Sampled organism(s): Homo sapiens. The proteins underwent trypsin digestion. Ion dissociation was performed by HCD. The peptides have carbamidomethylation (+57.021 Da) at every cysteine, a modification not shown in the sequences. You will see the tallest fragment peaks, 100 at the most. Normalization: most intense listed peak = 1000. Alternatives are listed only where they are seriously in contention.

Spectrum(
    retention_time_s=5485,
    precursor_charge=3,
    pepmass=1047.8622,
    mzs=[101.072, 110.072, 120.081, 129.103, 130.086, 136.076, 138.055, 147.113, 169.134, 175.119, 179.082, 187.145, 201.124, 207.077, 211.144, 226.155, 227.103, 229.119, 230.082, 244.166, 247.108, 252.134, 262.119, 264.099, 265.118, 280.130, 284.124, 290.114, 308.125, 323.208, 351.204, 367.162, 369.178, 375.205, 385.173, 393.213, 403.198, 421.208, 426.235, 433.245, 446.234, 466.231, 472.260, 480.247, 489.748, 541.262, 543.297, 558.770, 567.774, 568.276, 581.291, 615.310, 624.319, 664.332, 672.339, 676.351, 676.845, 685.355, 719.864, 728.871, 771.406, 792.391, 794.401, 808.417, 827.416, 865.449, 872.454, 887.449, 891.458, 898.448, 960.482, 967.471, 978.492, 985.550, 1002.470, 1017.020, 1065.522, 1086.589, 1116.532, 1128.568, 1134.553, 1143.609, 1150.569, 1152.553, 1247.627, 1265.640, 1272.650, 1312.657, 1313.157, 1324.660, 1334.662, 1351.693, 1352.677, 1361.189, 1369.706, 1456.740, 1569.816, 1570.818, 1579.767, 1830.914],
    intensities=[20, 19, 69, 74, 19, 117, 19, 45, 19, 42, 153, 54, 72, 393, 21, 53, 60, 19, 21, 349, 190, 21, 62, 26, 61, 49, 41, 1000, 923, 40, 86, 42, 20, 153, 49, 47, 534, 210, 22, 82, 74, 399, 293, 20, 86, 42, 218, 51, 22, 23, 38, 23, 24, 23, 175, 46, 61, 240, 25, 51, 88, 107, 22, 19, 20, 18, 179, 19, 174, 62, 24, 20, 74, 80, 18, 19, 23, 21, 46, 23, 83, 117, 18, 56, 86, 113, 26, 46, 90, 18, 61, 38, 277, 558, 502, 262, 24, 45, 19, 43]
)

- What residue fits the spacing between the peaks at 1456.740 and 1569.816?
  The spacing of 113.076 matches leucine or isoleucine (L/I), whose residue mass is 113.084.

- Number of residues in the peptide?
  Number of residues: 30.

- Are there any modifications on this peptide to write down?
  Yes, the peptide carries carbamylation on the N-terminus.

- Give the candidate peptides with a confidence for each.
  [Carbamyl]-YTLPPGVDPTQVSSSLSPEGTLTVEAPMPK
Confidence in the match: 99%
Lower-ranked matches: -

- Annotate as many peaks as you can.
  {"y1": 147.113, "y2": 244.166, "y3": 375.205, "y4": 472.260, "y5": 543.297, "y8": 872.454, "y9": 985.550, "y10": 1086.589, "y11": 1143.609, "y12": 1272.650, "y13": 1369.706, "y13²⁺": 685.355, "y14": 1456.740, "y14²⁺": 728.871, "y15": 1569.816, "y18": 1830.914, "y22²⁺": 1128.568, "y26²⁺": 1312.657, "y27²⁺": 1361.189, "b1": 207.077, "b2": 308.125, "b3": 421.208, "b5": 615.310, "b6": 672.339, "b7": 771.406, "y1-H2O": 129.103, "y1-NH3": 130.086, "y2-H2O": 226.155, "y13-H2O": 1351.693, "y13-NH3": 1352.677, "y13-H2O²⁺": 676.351, "y13-NH3²⁺": 676.845, "y14-H2O²⁺": 719.864, "b2-H2O": 290.114, "b3-H2O": 403.198, "a1": 179.082, "a2": 280.130, "a3": 393.213, "SL internal": 201.124, "LP internal": 211.144, "PE internal": 227.103, "VE internal": 229.119, "PPG internal": 252.134, "PEG internal": 284.124, "PPGV internal": 351.204, "PGVD internal": 369.178, "PEGT internal": 385.173, "PTQV internal": 426.235, "PPGVD internal": 466.231, "Q immonium": 101.072, "Y immonium": 136.076, "y26²⁺ M+1": 1313.157, "y15 M+1": 1570.818}

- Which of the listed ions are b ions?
  b1, b2, b3, b5, b6 and b7.

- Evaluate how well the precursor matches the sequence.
  The error is +1.9 ppm, given a calculated m/z of 1047.8602.

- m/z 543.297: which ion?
  m/z 543.297 is identified as y5, representing the last 5 residues (APMPK), charge 1+.